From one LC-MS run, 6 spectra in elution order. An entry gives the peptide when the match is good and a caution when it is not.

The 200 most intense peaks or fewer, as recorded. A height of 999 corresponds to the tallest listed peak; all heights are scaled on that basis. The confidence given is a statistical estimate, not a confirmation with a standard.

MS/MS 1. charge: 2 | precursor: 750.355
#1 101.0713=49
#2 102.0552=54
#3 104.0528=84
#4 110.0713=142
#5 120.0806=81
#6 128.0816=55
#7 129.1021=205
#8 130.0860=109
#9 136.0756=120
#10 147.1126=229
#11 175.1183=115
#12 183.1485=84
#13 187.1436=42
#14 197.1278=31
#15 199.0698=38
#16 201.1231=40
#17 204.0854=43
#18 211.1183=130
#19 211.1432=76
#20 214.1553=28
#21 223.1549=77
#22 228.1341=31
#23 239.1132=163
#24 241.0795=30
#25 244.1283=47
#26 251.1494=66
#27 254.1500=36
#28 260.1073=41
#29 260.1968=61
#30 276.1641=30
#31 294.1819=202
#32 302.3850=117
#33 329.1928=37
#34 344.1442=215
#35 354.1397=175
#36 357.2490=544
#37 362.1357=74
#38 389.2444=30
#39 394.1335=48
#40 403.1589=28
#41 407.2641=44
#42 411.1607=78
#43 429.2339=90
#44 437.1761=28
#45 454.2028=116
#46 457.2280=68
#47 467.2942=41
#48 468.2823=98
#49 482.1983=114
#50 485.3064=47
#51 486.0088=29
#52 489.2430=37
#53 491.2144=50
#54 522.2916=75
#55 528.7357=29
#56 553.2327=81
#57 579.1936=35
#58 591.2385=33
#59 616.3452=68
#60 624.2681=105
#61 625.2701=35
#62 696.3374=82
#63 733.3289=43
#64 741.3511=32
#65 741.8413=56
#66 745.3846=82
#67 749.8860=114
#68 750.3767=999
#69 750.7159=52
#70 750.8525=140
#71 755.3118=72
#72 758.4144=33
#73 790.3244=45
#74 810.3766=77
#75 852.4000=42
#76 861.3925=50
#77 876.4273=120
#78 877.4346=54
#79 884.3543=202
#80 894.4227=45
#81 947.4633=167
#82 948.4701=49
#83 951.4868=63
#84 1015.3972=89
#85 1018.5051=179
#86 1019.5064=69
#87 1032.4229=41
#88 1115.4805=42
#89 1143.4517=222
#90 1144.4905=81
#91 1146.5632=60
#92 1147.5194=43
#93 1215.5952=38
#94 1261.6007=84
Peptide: QQD[Dehydrated]GAAAMEMQPLK, probability 0.65; else anything else, probability 0.35
Peak identities: a1 = 101.07; Imm-E = 102.06; Imm-M = 104.05; y1-H2O = 129.10; y1-NH3 = 130.09; y1 = 147.11; int(PL-CO) = 183.15; int(PL) = 211.14; b2-H2O = 239.11; int(MQ) = 260.11; y2 = 260.20; b3 = 354.14; y3 = 357.25; b4-NH3 = 394.13; int(AAME) = 403.16; b4 = 411.16; a5 = 454.20; y4-H2O = 467.29; y4-NH3 = 468.28; b5 = 482.20; y4 = 485.31; b6 = 553.23; y5 = 616.35; b7 = 624.27; b7+i = 625.27; precursor-H2O²⁺ = 741.35; precursor-NH3²⁺ = 741.84; y6 = 745.38; b8 = 755.31; y7 = 876.43; y7+i = 877.43; b9 = 884.35; y8 = 947.46; y8+i = 948.47; b10 = 1015.40; y9 = 1018.51; y9+i = 1019.51; b11 = 1143.45; y11 = 1146.56

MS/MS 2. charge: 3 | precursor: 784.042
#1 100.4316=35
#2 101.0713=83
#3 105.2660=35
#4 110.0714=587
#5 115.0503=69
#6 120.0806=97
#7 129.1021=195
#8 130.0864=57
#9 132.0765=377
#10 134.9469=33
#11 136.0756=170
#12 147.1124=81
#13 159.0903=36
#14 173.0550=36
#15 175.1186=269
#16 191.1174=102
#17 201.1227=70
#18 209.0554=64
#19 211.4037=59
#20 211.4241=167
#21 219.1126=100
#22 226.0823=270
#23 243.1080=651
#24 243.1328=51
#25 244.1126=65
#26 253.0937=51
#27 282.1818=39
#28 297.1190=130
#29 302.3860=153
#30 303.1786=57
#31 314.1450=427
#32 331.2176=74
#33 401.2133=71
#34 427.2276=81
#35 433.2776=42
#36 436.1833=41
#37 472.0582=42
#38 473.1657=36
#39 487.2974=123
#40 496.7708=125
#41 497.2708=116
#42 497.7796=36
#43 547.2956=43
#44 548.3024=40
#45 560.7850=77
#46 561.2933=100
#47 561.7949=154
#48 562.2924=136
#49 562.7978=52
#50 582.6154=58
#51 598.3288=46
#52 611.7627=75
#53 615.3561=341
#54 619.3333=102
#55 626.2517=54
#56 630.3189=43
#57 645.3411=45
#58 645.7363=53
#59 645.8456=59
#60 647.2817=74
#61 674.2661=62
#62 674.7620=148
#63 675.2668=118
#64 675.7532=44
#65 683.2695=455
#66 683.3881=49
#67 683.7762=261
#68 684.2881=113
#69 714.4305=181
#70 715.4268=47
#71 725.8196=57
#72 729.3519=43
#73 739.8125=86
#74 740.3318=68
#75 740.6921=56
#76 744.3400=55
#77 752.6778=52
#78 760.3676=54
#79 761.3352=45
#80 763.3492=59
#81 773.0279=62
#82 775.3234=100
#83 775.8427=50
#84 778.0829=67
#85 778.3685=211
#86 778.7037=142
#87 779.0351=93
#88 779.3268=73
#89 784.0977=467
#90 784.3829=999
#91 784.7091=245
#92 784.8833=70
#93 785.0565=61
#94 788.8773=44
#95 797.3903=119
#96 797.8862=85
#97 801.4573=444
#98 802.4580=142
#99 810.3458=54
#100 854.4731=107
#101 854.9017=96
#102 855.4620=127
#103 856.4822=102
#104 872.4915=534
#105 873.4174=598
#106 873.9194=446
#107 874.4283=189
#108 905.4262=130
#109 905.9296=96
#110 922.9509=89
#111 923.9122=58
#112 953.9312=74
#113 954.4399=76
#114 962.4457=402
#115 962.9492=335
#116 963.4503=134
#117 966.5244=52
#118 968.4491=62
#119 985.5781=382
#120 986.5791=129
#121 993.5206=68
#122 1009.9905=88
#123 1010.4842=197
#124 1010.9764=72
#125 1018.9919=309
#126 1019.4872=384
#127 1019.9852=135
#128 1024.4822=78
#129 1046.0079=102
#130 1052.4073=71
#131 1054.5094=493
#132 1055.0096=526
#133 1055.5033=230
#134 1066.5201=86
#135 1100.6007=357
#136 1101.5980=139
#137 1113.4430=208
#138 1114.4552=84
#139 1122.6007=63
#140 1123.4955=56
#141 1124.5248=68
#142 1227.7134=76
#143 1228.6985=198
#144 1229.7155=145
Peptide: none found

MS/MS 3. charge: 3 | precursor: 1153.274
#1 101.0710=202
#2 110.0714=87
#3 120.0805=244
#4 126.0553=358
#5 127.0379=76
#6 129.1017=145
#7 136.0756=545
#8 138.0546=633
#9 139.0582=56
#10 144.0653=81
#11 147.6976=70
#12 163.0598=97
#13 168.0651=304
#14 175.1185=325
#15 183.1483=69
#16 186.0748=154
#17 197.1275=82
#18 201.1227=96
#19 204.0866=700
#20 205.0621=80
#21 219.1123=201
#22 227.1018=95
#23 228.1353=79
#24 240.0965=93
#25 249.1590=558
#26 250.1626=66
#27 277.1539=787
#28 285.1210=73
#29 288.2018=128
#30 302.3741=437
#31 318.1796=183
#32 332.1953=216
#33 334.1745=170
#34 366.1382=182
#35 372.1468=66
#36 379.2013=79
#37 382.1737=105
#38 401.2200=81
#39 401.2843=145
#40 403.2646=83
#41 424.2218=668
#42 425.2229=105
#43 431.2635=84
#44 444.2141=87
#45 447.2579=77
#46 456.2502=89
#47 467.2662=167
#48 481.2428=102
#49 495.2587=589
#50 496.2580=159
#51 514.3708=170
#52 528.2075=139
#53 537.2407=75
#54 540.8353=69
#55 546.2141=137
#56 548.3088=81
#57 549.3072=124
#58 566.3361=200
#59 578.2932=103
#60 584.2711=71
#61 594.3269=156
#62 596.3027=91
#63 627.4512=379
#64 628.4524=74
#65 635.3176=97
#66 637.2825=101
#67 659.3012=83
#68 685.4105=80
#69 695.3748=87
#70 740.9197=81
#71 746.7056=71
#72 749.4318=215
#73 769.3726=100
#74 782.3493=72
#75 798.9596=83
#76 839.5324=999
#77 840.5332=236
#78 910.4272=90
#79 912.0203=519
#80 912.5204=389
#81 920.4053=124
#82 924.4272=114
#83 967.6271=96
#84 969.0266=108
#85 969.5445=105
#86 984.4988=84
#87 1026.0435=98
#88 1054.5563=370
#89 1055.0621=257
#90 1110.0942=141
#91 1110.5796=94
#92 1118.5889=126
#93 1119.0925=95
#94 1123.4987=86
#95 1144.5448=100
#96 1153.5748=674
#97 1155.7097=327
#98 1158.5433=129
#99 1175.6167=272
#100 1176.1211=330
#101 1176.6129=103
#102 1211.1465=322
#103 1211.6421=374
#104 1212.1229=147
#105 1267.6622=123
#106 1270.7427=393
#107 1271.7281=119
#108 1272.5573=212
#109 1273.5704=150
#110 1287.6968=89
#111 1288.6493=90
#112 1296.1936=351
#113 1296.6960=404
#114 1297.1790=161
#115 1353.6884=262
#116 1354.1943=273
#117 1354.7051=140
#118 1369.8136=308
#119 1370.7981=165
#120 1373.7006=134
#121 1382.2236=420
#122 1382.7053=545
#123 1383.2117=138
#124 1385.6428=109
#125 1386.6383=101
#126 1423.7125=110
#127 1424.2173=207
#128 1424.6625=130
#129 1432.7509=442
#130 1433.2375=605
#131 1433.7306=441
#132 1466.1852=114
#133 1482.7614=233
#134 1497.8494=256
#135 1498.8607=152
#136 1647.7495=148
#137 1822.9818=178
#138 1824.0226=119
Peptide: YLFAVTGN[Deamidated]GLANQGNNPEVQVDTSKPDILILR, probability 0.99
Molecular formula: C153H245N41O50
Order not fixed by the main ion series: Y1-L2, P17-E18, T23-S24, P26-D27
Peak identities: Imm-Q = 101.07; Imm-F = 120.08; Imm-Y = 136.08; y1 = 175.12; int(VT) = 201.12; int(FA) = 219.11; int(PE) = 227.10; int(VQ) = 228.14; a2 = 249.16; a2+i = 250.16; b2 = 277.15; y2 = 288.20; int(FAV) = 318.18; int(LFA) = 332.20; y3 = 401.28; b3 = 424.22; b3+i = 425.22; int(LFAV) = 431.26; int(QVDT) = 444.21; int(EVQV) = 456.25; a4 = 467.27; b4 = 495.26; b4+i = 496.26; y4 = 514.37; a5 = 566.34; b5 = 594.33; y5 = 627.45; y5+i = 628.45; y12²⁺ = 685.41; b6 = 695.37; y13-NH3²⁺ = 740.92; y13²⁺ = 749.43; y14²⁺ = 798.96; y7 = 839.53; y7+i = 840.53; y16²⁺ = 912.02; y16²⁺+i = 912.52; b9 = 924.43; y8 = 967.63; y17²⁺ = 969.03; y17²⁺+i = 969.54; y18²⁺ = 1026.04; y19²⁺ = 1054.56; y19²⁺+i = 1055.06; y20-NH3²⁺ = 1110.09; y20-NH3²⁺+i = 1110.58; y20²⁺ = 1118.59; y20²⁺+i = 1119.09; y10 = 1155.71; y21²⁺ = 1175.62; y21²⁺+i = 1176.12; y21²⁺+2i = 1176.61; y22²⁺ = 1211.15; y22²⁺+i = 1211.64; y23²⁺ = 1267.66; y11 = 1270.74; y11+i = 1271.73; y24-NH3²⁺ = 1287.70; y24²⁺ = 1296.19; y24²⁺+i = 1296.70; y24²⁺+2i = 1297.18; y25²⁺ = 1353.69; y25²⁺+i = 1354.19; y25²⁺+2i = 1354.71; y12 = 1369.81; y12+i = 1370.80; y26-NH3²⁺ = 1373.70; y26²⁺ = 1382.22; y26²⁺+i = 1382.71; y26²⁺+2i = 1383.21; y27-H2O²⁺ = 1423.71; y27-H2O²⁺+i = 1424.22; y27²⁺ = 1432.75; y27²⁺+i = 1433.24; y27²⁺+2i = 1433.73; y13 = 1497.85; y13+i = 1498.86; y16 = 1822.98

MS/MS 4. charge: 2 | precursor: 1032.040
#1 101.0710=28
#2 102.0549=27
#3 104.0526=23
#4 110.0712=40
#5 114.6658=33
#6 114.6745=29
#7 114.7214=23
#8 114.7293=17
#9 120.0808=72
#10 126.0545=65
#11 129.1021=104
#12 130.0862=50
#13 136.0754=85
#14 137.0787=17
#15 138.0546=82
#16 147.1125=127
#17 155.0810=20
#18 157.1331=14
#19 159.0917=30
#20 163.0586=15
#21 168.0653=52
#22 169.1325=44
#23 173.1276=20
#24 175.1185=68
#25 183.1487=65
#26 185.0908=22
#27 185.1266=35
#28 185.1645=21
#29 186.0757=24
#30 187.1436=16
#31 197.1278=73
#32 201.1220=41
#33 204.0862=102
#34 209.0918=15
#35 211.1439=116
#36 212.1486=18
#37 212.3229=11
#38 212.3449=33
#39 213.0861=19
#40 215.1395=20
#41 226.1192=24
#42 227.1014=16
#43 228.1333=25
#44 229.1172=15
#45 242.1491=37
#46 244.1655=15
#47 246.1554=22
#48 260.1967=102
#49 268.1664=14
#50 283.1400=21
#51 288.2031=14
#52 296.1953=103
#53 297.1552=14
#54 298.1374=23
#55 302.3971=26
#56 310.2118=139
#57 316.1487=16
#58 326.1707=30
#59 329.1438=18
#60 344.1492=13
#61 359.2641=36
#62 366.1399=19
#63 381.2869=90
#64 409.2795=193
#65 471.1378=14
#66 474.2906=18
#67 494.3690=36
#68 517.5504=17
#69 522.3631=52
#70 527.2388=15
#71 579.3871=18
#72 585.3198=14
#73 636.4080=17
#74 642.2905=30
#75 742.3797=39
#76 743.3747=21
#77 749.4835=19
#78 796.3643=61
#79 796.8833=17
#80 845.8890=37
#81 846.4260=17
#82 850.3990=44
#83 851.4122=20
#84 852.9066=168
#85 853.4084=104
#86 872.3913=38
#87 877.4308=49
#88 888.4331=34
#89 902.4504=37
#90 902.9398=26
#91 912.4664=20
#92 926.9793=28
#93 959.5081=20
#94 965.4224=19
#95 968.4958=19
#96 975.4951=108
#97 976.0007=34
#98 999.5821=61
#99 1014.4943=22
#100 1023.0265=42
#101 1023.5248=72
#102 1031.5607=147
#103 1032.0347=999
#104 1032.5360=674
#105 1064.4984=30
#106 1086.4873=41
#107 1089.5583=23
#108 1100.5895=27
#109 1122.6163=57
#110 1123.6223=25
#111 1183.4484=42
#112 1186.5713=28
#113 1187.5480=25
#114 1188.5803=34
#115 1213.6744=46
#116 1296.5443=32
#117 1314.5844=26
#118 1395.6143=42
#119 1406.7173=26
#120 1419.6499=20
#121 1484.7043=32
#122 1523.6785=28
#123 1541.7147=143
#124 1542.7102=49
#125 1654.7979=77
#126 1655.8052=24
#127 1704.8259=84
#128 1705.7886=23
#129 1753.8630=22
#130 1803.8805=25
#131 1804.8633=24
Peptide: LPVVIGGLLDVDC[Carbamidomethyl]SEDVIK, carrying a sodium ion in place of a proton (+21.982 Da) at an undetermined site, probability 0.90
Peak identities: Imm-E = 102.05; y1-H2O = 129.10; y1-NH3 = 130.09; y1 = 147.11; int(PV-CO) = 169.13; a2 = 183.15; int(PV) = 197.13; b2 = 211.14; b2+i = 212.15; int(IGG) = 228.13; y2 = 260.20; int(PVV) = 296.20; b3 = 310.21; int(EDV) = 344.15; y3 = 359.26; a4 = 381.29; b4 = 409.28; y4 = 474.29; a5 = 494.37; b5 = 522.36; b6 = 579.39; y5-H2O = 585.32; b7 = 636.41; b8 = 749.48; y7 = 850.40; y7+i = 851.41; y16²⁺ = 877.43; y17²⁺ = 926.98; y8 = 965.42; y18²⁺ = 975.50; y18²⁺+i = 976.00; b10 = 999.58; precursor-H2O²⁺ = 1023.03; precursor-NH3²⁺ = 1023.52; precursor²⁺ = 1032.03; precursor²⁺+i = 1032.54; y9 = 1064.50; b12 = 1213.67; y11 = 1314.58; y13 = 1484.70; y14 = 1541.71; y14+i = 1542.71; y15 = 1654.80; y15+i = 1655.81; b16 = 1704.83; y16 = 1753.86; b17 = 1803.88; b17+i = 1804.86

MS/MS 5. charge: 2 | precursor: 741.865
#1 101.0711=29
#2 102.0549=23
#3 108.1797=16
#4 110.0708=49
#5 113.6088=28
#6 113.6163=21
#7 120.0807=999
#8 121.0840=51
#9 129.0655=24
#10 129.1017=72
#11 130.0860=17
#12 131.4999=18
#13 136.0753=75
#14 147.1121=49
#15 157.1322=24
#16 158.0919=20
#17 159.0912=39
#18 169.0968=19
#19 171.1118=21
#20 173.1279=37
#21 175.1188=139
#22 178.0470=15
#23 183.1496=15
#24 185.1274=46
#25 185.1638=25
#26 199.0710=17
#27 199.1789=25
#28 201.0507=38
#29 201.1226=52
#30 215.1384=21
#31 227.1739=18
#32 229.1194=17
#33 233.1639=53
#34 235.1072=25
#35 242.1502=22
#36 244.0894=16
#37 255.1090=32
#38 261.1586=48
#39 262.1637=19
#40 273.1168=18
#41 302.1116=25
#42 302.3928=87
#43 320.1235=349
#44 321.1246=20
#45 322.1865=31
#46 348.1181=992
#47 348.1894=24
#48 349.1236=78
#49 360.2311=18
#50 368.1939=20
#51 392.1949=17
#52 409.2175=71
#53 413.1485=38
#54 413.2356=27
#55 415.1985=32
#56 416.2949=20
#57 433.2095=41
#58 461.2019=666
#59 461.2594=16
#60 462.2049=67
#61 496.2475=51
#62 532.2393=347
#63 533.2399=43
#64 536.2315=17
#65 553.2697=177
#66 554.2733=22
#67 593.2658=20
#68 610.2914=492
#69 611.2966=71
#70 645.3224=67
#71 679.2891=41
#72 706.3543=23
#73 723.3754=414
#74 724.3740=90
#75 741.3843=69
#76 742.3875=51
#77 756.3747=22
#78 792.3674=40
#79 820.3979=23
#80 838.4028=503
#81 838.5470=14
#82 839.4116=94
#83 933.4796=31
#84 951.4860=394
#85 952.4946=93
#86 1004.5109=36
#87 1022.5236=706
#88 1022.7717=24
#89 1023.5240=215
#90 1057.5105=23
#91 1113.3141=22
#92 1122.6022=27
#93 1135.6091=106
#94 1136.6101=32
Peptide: [Formyl]-GDFIALDLGGSSFR, probability 0.90
Molecular formula: C66H99N17O22
Order not fixed by the main ion series: G1-D2
Peak identities: Imm-F = 120.08; Imm-F+i = 121.08; int(IA-CO) = 157.13; y1-NH3 = 158.09; int(LG) = 171.11; y1 = 175.12; int(IA) = 185.13; b2 = 201.05; int(LD-CO) = 201.12; int(LD) = 229.12; int(FI-CO) = 233.16; int(SF) = 235.11; int(FI) = 261.16; int(FI)+i = 262.16; a3 = 320.12; a3+i = 321.12; y2 = 322.19; b3 = 348.12; b3+i = 349.12; y3-NH3 = 392.19; y3 = 409.22; int(IALD) = 413.24; a4 = 433.21; b4 = 461.20; b4+i = 462.20; y4 = 496.25; b5 = 532.24; b5+i = 533.24; y5 = 553.27; y5+i = 554.27; y6-NH3 = 593.27; y6 = 610.29; y6+i = 611.30; b6 = 645.32; y7-NH3 = 706.35; y7 = 723.38; y7+i = 724.37; y8-H2O = 820.40; y8 = 838.40; y8+i = 839.41; y9-H2O = 933.48; y9 = 951.49; y9+i = 952.49; y10-H2O = 1004.51; y10 = 1022.52; y10+i = 1023.52; y11 = 1135.61; y11+i = 1136.61

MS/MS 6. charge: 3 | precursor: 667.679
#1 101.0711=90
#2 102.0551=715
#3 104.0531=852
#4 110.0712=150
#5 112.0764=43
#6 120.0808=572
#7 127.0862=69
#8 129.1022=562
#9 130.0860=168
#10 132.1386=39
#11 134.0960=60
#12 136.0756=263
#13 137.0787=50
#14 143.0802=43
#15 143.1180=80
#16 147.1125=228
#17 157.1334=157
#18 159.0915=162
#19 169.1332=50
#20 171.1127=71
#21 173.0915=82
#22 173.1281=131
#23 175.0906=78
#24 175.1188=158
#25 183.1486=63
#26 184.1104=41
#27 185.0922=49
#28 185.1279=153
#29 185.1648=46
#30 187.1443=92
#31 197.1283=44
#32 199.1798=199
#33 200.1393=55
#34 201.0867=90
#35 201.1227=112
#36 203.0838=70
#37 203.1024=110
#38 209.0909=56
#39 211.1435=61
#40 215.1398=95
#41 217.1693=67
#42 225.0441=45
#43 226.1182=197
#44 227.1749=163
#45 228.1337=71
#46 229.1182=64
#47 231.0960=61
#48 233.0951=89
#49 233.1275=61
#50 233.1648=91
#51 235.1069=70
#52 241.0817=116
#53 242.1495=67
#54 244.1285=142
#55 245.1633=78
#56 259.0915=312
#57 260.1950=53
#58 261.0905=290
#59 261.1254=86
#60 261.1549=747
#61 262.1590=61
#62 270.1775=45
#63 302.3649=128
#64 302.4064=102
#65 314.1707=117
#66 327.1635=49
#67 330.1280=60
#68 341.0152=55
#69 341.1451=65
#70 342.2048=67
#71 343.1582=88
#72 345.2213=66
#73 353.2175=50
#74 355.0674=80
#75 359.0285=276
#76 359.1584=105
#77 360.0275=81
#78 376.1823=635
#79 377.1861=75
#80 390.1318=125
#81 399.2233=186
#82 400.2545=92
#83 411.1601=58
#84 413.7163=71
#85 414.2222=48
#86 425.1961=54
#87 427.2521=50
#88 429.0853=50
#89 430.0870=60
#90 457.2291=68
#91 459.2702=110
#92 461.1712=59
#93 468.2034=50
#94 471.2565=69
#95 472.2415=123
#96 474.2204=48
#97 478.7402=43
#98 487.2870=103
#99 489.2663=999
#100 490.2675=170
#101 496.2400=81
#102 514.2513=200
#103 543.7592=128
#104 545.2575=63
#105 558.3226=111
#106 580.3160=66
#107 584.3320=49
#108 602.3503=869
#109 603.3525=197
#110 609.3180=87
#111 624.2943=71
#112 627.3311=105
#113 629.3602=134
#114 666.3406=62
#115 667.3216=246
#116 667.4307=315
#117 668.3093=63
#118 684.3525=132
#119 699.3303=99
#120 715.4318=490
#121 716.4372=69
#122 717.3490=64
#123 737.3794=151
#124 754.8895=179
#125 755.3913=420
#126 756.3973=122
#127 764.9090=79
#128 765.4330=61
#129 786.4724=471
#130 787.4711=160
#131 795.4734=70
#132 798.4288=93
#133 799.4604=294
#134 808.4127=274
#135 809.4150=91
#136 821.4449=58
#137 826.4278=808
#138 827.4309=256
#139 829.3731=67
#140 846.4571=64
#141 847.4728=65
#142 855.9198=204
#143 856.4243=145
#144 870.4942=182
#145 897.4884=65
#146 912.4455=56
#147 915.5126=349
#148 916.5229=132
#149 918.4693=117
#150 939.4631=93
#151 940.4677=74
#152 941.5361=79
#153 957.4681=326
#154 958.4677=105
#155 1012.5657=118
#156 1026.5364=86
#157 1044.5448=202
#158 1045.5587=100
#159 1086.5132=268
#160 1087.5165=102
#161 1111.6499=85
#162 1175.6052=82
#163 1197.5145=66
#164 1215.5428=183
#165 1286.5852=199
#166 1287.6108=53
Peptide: no confident match

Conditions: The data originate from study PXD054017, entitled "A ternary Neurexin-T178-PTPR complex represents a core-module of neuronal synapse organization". Organisms in this study: Mus musculus and Rattus norvegicus. Conditions of this sample: material: brain membrane fraction; treatment: none (input membranes); method: Q Exactive HF-X, HCD top25. Protease used: trypsin. Note that fragmentation was by HCD.